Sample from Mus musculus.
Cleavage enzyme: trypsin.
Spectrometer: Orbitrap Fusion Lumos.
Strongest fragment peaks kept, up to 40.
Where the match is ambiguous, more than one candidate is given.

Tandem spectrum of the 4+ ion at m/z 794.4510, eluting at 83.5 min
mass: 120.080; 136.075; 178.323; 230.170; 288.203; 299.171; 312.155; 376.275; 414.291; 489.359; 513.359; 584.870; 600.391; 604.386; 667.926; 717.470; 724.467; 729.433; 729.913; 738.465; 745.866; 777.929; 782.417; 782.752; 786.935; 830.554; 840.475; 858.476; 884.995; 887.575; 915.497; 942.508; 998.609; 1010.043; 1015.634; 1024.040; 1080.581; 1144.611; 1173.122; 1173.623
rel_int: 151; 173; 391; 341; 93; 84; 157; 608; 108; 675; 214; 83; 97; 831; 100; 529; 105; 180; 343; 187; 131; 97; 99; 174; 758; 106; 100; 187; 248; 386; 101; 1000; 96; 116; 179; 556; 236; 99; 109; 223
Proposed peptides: {"[+229.1629]-ALVSEEGEGK[+229.1629]NPVDYIQGLLDLK[+229.1629]": 0.99}
Calculated monoisotopic mass: 3173.7792 Da
Mass error: -1.4 ppm
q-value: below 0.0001
Order taken from the database: A1-L2, E8-K10, P12-V13
Fragment ions:
376.275 → y1
489.359 → y2
604.386 → y3
717.470 → y4
830.554 → y5
887.575 → y6
1015.634 → y7
414.291 → b2
513.359 → b3
600.391 → b4
729.433 → b5
858.476 → b6
915.497 → b7
729.913 → b10(2+)
786.935 → b11(2+)
884.995 → b13(2+)
942.508 → b14(2+)
1024.040 → b15(2+)
1080.581 → b16(2+)
1144.611 → b17(2+)
1173.122 → b18(2+)
998.609 → y7-NH3
777.929 → b11-H2O(2+)
299.171 → internal-IQG
312.155 → internal-PVD
136.075 → imm(Y)
230.170 → intact tag
1173.623 → b18(2+) iso1